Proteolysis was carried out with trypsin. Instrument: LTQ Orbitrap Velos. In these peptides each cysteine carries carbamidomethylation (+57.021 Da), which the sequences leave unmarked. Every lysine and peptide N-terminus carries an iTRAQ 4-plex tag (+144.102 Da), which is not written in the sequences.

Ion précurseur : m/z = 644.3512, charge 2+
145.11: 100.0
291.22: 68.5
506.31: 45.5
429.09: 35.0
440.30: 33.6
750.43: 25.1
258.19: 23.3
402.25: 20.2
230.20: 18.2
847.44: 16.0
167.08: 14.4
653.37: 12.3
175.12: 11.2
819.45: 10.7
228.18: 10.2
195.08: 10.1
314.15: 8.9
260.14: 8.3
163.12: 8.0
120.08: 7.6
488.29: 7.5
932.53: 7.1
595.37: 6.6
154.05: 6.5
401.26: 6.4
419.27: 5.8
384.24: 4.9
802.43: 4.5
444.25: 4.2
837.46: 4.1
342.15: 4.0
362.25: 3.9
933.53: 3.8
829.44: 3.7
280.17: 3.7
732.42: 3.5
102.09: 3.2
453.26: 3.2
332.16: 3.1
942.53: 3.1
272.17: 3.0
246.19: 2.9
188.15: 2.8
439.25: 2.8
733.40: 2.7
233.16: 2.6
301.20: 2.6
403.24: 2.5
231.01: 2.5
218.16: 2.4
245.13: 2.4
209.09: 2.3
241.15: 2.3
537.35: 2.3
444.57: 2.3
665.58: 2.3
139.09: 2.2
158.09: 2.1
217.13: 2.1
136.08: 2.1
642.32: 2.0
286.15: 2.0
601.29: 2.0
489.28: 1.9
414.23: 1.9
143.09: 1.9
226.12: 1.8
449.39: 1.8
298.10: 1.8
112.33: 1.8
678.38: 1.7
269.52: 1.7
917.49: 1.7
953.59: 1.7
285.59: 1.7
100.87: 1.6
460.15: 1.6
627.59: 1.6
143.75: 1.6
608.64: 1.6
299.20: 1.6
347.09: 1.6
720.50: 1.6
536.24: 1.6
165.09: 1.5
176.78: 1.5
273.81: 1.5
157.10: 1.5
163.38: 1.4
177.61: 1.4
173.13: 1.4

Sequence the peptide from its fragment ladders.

The precursor m/z of 644.3512 at charge 2+ translates to a neutral mass of 1286.688 Da.

y series read C-terminus first; origin at water plus a proton (19.018):
y1 291.22: +272.20 = K(+144.10)
y2 419.27: +128.05 = Q
y3 506.31: +87.04 = S
y4 653.37: +147.06 = F
y5 750.43: +97.06 = P
Going from the last y ion to the whole peptide (MH+): 537.27 = a gap that this step does not resolve

These singly charged ions give only part of the sequence: [gap 537.27]PFSQK.

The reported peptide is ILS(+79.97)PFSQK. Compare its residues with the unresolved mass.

The gap of 537.27 is (+144.10)-ILS(+79.97), calculated 537.269.
Calculated mass 1286.688 Da; observed 1286.688 Da.

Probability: 0.99
Fragment matches:
291.22	y1
419.27	y2
506.31	y3
653.37	y4
750.43	y5
258.19	b1
401.26	y2-H2O
402.25	y2-NH3
488.29	y3-H2O
489.28	y3-NH3
732.42	y5-H2O
733.40	y5-NH3
819.45	y6-H3PO4
932.53	y7-H3PO4
440.30	b3-H3PO4
537.35	b4-H3PO4
230.20	a1
595.37	prec-H3PO4^2
217.13	PF-CO internal
245.13	PF internal
314.15	PFS-H2O internal
332.16	PFS internal
120.08	imm(F)
145.11	tag ion
403.24	y2-NH3 13C
933.53	y7-H3PO4 13C